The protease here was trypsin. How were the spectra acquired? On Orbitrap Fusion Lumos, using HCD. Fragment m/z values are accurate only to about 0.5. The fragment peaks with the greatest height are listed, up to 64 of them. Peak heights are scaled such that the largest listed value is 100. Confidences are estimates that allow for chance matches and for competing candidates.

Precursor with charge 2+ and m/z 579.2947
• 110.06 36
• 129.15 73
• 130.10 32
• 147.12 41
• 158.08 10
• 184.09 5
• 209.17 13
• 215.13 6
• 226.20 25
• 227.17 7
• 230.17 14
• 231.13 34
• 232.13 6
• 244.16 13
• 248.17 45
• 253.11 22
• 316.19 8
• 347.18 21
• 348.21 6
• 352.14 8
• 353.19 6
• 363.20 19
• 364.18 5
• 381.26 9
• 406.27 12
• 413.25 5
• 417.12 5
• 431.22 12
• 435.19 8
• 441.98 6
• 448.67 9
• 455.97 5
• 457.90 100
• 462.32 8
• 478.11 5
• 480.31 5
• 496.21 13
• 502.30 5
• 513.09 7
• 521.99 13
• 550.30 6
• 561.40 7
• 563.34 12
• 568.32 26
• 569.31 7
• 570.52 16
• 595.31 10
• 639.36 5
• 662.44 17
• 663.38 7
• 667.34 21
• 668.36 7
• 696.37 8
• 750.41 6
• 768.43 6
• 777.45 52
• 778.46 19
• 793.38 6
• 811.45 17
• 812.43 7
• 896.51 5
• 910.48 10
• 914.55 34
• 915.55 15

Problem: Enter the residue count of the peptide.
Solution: Residues: 10.

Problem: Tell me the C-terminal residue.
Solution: Residue: lysine (K).

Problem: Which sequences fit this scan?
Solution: DKHDVTDVTK - 99%

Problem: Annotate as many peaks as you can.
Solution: 147.12 -> y1, 248.17 -> y2, 347.18 -> y3, 462.32 -> y4, 563.34 -> y5, 662.44 -> y6, 777.45 -> y7, 914.55 -> y8, 457.90 -> y8++, 521.99 -> y9++, 244.16 -> b2, 381.26 -> b3, 496.21 -> b4, 595.31 -> b5, 696.37 -> b6, 811.45 -> b7, 406.27 -> b7++, 910.48 -> b8, 129.15 -> y1-H2O, 230.17 -> y2-H2O, 231.13 -> y2-NH3, 896.51 -> y8-H2O, 226.20 -> b2-H2O, 363.20 -> b3-H2O, 793.38 -> b7-H2O, 570.52 -> precursor-H2O++, 110.06 -> immonium H, 663.38 -> y6 isotope, 778.46 -> y7 isotope, 812.43 -> b7 isotope, 915.55 -> y8 isotope

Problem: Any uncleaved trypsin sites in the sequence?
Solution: It contains 1, located after K2.

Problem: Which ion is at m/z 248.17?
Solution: You are looking at y2 at m/z 248.17, which corresponds to the last 2 residues (TK), charge 1+.

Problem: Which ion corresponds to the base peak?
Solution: m/z 457.90 is assigned as y8++, that is, the last 8 residues (HDVTDVTK), charge 2+.